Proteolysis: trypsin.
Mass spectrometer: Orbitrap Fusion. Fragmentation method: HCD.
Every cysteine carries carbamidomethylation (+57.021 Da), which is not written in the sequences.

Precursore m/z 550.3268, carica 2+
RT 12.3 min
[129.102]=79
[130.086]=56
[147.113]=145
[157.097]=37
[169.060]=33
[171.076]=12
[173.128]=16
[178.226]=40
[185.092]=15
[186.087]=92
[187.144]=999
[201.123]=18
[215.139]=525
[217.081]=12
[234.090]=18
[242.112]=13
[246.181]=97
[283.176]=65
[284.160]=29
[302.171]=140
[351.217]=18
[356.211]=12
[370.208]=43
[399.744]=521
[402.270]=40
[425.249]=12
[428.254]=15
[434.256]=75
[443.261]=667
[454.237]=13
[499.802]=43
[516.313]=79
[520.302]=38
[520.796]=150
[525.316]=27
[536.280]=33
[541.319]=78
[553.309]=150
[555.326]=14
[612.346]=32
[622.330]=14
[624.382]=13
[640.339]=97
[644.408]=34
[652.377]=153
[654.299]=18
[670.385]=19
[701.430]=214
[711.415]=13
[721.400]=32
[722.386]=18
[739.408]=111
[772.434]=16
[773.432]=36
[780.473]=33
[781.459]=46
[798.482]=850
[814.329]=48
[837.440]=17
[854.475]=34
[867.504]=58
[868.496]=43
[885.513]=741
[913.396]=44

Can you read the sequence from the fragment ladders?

At charge 2+, a precursor m/z of 550.3268 gives a neutral mass of 1098.639 Da.

With water plus a proton (19.018) as the starting point, the y ladder from the C-terminus reads:
y1 147.113: +128.095 = K
y2 246.181: +99.068 = V
y(n) 402.270: +156.089 = a gap consistent with R, or G + V
y(n) 516.313: +114.043 = N
y(n) 644.408: +128.095 = K
y(n) 701.430: +57.022 = G
y(n) 798.482: +97.052 = P
y(n) 885.513: +87.031 = S
MH+ - last y ion: 214.13 = a gap consistent with L/I + T

The b series is read from the N-terminus and starts from a proton (1.007):
b2 215.139: +214.132 = a gap consistent with L/I + T
b3 302.171: +87.032 = S
b(n) 854.475: +552.304 = a stretch of undetermined residues
(MH+ - H2O) less the final b ion: 227.16 = a gap consistent with K + V

Putting the steps together: [214.132 Da]SPGKN[156.089 Da]VK. This is not a full sequence.

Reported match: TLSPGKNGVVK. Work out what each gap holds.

Gap 214.132 -> TL (214.132)
Gap 156.089 -> GV (156.090)
Calculated mass 1098.640 Da; observed 1098.639 Da.

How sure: 99%
Fragment assignments:
129.102	y1-H2O+
130.086	y1-NH3+
147.113	y1+
157.097	int(GV)
173.128	int(LS-CO)
185.092	int(SP)
187.144	a2+
201.123	int(LS)
215.139	b2+
242.112	int(SPG)
246.181	y2+
283.176	int(PGK)
284.160	b3-H2O+
302.171	b3+
351.217	y7++
370.208	int(SPGK)
399.744	y8++
402.270	y4+
434.256	y9-H2O++
443.261	y9++
454.237	int(PGKNG)
499.802	y10++
516.313	y5+
541.319	precursor-H2O++
553.309	int(PGKNGV)
644.408	y6+
701.430	y7+
781.459	y8-NH3+
798.482	y8+
837.440	b9-NH3+
854.475	b9+
867.504	y9-H2O+
868.496	y9-NH3+
885.513	y9+